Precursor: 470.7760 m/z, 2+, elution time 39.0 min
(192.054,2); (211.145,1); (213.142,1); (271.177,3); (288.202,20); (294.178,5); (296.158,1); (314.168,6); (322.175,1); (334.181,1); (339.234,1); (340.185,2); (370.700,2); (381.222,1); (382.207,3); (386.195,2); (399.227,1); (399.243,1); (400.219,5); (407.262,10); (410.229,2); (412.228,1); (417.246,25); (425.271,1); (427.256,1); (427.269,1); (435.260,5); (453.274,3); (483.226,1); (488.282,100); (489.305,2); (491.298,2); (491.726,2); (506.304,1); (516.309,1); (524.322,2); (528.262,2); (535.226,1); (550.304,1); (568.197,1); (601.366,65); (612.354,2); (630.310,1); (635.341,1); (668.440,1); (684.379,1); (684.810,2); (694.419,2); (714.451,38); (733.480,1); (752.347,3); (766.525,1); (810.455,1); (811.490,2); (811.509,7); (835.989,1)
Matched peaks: PL internal = 211.145 | y2-NH3 = 271.177 | y2 = 288.202 | b3-H2O = 322.175 | b3 = 340.185 | y3-H2O = 399.227 | y3-NH3 = 400.219 | y3 = 417.246 | LIAE internal = 427.256 | b4-H2O = 435.260 | b4 = 453.274 | y4 = 488.282 | b5-H2O = 506.304 | y5 = 601.366 | b6-H2O = 635.341 | y6 = 714.451 | y7 = 811.509
Hits:
#1 EPLIAEIR | 99%
Elemental formula: C42H73N11O13; Calculated monoisotopic mass: 939.5389 Da; Error: -1.6 ppm; Intensity explained: 78%; Cleavages seen: 6 of 7; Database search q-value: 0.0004; Taxon: Caulobacter vibrioides

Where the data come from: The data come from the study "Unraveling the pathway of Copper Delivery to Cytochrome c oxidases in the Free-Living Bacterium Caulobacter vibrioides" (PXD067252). Sample source (organism): Caulobacter vibrioides NA1000. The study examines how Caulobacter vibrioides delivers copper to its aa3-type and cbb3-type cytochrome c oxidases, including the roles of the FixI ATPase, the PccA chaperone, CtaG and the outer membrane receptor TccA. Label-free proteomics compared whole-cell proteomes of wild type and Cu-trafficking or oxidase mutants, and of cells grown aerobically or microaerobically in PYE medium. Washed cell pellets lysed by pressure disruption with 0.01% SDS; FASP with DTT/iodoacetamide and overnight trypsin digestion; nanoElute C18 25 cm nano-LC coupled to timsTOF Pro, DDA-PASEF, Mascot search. Sample details: strain: NA1000; material: whole cells. Digested with trypsin. Run on timsTOF Pro.